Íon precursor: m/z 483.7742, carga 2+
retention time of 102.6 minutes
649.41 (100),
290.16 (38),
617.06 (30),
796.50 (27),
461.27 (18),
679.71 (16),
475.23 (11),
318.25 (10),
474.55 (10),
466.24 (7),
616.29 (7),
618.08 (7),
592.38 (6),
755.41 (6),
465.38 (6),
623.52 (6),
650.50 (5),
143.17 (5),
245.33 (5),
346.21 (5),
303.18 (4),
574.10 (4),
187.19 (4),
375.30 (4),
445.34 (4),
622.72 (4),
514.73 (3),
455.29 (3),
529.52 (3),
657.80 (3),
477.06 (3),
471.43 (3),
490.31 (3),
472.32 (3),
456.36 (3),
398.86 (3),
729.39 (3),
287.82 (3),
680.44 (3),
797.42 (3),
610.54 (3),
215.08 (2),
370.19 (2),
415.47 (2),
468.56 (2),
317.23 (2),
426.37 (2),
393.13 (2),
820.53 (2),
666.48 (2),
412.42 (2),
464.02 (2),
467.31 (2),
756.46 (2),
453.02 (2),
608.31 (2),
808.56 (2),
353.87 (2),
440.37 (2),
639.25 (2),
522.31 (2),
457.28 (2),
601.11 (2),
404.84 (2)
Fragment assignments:
a1: 143.17
a2: 290.16
y3: 317.23
b2: 318.25
b3: 375.30
y4: 445.34
p-H2O++: 474.55
b4: 522.31
y5: 592.38
y6: 649.41
y7: 796.50
y7 13C: 797.42
b7: 820.53
Sequences that fit:
#1 (+57.02)-IFGFQGLK 85%
#2 other 15%
Calculated mass: 965.5335 Da
Explained intensity: 48%
Protein's organism: Bacillus subtilis
Observed mass: 965.534 Da
Residues whose order the peaks leave open: G6-L7

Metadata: The sample was prepared from Bacillus subtilis subsp. subtilis str. 168. Sample conditions: strain: 168 trp+; material: cells; extract: trypsin digest; method: LTQ Orbitrap Elite, CID. The peptides result from digestion with trypsin. Peptide fragmentation: CID. Expect fragment mass errors of up to 0.5 m/z.